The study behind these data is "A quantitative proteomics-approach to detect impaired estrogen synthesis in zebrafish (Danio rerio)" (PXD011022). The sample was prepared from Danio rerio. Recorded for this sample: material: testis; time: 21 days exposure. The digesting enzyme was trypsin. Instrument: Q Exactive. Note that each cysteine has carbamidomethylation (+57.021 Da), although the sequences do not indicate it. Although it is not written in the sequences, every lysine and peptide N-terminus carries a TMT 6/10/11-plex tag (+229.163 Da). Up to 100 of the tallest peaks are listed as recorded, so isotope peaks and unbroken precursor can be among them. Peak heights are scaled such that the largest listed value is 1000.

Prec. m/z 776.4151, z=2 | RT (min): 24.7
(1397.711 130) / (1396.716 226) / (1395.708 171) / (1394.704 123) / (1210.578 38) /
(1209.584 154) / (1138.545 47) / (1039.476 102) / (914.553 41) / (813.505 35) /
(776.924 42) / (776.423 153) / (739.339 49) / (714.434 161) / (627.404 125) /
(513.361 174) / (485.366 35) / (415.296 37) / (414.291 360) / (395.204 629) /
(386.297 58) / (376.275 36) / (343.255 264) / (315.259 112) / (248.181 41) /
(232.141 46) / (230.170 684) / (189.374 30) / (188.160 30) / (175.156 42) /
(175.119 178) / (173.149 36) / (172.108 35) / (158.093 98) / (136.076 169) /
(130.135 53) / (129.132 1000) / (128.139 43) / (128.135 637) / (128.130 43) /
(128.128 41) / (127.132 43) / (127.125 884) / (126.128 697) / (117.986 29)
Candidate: LAVNSVTAGDYGR
Confidence: 0.99
PTMs: only the fixed ones
Calculated mass: 1550.8256 Da
Matched intensity: 89%
Cleavages seen: 10 of 12
Protein: Translin (tsn, Q4V9N1)
Peaks accounted for:
ion	m/z
y1	175.119
y2	232.141
y3	395.204
y7	739.339
y10	1039.476
y11	1138.545
y12	1209.584
b1	343.255
b2	414.291
b3	513.361
b4	627.404
b5	714.434
b6	813.505
b7	914.553
y1-NH3	158.093
a1	315.259
a2	386.297
a3	485.366
precursor++	776.423
Imm-Y	136.076
tag ion	230.170
reporter	126.128
reporter	127.125
reporter	127.132
reporter	128.128
reporter	128.130
reporter	128.135
reporter	128.139
reporter	129.132
reporter	130.135
b2 13C	415.296
precursor++ 13C	776.924
y12 13C	1210.578